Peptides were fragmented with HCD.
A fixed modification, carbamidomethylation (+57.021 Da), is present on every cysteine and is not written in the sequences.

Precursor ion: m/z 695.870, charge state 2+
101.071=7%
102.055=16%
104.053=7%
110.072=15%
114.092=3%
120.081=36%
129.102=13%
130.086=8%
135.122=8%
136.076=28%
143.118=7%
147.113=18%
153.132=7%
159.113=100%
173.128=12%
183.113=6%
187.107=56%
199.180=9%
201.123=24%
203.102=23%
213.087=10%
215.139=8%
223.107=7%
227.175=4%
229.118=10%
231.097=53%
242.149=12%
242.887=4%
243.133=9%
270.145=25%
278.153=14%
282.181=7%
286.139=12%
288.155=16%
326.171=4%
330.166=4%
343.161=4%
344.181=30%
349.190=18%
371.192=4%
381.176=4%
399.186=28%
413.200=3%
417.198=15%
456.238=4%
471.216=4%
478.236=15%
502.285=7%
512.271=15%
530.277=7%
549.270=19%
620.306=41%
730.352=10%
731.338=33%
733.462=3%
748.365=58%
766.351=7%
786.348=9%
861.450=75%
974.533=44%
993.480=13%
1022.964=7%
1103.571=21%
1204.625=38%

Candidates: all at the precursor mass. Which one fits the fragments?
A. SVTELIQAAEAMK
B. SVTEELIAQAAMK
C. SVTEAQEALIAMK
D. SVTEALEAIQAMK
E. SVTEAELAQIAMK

A.

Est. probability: 0.99
Fragment annotation:
147.11	y(1)
278.15	y(2)
349.19	y(3)
478.24	y(4)
549.27	y(5)
620.31	y(6)
748.37	y(7)
861.45	y(8)
974.53	y(9)
1103.57	y(10)
1204.63	y(11)
187.11	b(2)
288.16	b(3)
417.20	b(4)
530.28	b(5)
129.10	y(1)-18
130.09	y(1)-17
730.35	y(7)-18
731.34	y(7)-17
270.15	b(3)-18
399.19	b(4)-18
512.27	b(5)-18
159.11	a(2)
502.29	a(5)
173.13	int(VT-28)
183.11	int(VT-18)
199.18	int(LI-28)
201.12	int(VT)
203.10	int(TE-28)
213.09	int(TE-18)
215.14	int(EL-28)
227.18	int(LI)
231.10	int(TE)
242.15	int(IQ)
243.13	int(EL)
326.17	int(TEL-18)
330.17	int(VTE)
343.16	int(AAEA)
344.18	int(TEL)
101.07	imm. Q
102.06	imm. E
104.05	imm. M